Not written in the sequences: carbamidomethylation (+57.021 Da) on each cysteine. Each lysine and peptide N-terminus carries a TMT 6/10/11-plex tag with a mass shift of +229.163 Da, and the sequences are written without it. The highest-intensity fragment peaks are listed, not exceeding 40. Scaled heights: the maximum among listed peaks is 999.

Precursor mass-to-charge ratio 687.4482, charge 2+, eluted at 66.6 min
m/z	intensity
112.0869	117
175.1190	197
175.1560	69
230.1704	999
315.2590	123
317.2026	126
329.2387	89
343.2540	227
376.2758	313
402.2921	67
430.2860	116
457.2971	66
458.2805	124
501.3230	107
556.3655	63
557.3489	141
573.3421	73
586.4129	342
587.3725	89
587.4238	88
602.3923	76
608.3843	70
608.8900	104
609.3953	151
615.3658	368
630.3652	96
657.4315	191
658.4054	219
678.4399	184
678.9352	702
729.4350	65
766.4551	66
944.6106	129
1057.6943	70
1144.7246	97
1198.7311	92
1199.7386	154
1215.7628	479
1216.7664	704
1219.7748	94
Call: SIAEVLKR 99%
Elemental formula: C56[13C]8H114N14[15N]2O16
Precursor mass error: +0.8 ppm
Explained intensity: 39%
Cleavages seen: 6 of 7
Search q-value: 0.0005
Precursor neutral mass: 1372.882 Da
Fragment assignments: 175.1190: y1 +R | 944.6106: y6 | 1057.6943: y7 +I | 317.2026: b1 +S | 430.2860: b2 +I | 501.3230: b3 +A | 630.3652: b4 +E | 729.4350: b5 +V | 402.2921: a2 | 678.4399: precursor-H2O++ | 678.9352: precursor-NH3++ | 112.0869: imm. R-NH3 | 230.1704: cleaved tag

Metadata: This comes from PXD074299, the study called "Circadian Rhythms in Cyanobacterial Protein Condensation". The sample comes from Synechococcus elongatus PCC 7942 = FACHB-805. Recorded for this sample: strain: PCC 7942; time: dusk; extract: insoluble pellet fraction. Enzymatic digestion was performed using trypsin. Mass spectrometer Orbitrap Fusion Lumos, fragmentation HCD.